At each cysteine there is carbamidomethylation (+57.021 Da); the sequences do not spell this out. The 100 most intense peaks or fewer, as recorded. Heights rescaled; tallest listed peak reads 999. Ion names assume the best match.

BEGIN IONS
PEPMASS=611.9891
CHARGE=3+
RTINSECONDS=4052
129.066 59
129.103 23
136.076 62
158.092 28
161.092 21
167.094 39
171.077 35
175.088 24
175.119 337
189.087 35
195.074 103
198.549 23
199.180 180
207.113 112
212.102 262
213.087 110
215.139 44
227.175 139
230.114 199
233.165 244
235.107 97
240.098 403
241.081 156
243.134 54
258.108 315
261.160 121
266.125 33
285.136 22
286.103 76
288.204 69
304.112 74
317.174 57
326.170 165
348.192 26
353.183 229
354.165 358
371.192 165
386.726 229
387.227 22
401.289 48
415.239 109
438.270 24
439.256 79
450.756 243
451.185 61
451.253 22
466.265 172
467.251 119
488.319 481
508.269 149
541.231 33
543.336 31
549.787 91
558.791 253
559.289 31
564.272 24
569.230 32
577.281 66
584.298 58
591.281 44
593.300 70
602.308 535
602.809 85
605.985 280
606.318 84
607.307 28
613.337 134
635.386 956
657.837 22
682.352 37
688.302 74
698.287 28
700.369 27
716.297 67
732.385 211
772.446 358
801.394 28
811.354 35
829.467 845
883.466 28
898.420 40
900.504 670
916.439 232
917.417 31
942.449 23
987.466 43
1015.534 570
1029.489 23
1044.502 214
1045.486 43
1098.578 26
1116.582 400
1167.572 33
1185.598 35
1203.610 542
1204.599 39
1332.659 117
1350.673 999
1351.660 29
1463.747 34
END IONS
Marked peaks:
y1	175.12
y2	288.20
y3	401.29
y4	488.32
y5	635.39
y6	772.45
y6^2	386.73
y7	829.47
y7^2	415.24
y8	900.50
y8^2	450.76
y9	1015.53
y9^2	508.27
y10	1116.58
y10^2	558.79
y11	1203.61
y11^2	602.31
y12	1350.67
y13^2	732.39
b2	258.11
b3	371.19
y1-NH3	158.09
y10-H2O	1098.58
y10-H2O^2	549.79
y11-H2O	1185.60
y11-H2O^2	593.30
y12-H2O	1332.66
b2-H2O	240.10
b2-NH3	241.08
b3-H2O	353.18
b3-NH3	354.17
b4-H2O	466.27
b4-NH3	467.25
b6-H2O	700.37
b8-H2O	916.44
b8-NH3	917.42
b10-H2O	1044.50
b10-NH3	1045.49
b11-H2O^2	591.28
a2	230.11
prec-H2O^3	605.99
int. AG	129.07
int. ST-CO	161.09
int. ST-H2O	171.08
int. ST	189.09
int. IL-CO	199.18
int. FS-CO	207.11
int. EI-CO	215.14
int. IL	227.18
int. LF-CO	233.17
int. FS	235.11
int. EI	243.13
int. LF	261.16
int. AGH	266.13
int. HF	285.14
int. STD-H2O	286.10
int. STD	304.11
int. LFS	348.19
int. FSTD	451.19
y6^2 13C	387.23
y10^2 13C	559.29
y11^2 13C	602.81
prec-H2O^3 13C	606.32
Candidate sequences:
1) QEILFSTDAGHFSLIR, probability 99%
Modified residues: none
Calculated monoisotopic mass: 1832.9421 Da
Intensity explained: 87%
Source protein: CDP-diacylglycerol--serine O-phosphatidyltransferase (SMACR_03504, A0A8S8ZGI6)
Residues: 35-50
Protein's organism: Sordaria macrospora

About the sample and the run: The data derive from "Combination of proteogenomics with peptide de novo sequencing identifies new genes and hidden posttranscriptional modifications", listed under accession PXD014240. Source species: Sordaria macrospora. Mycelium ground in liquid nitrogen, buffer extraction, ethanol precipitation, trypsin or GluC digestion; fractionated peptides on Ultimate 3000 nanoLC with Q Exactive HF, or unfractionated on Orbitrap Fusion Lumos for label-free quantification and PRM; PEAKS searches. Conditions of this sample: strain: R19027 (wild type); genotype: wild type; genome: PRJNA391581; material: mycelium; time: 7 days; medium: BMM liquid medium; method: trypsin digestion, pH 8. Proteins were proteolysed with trypsin.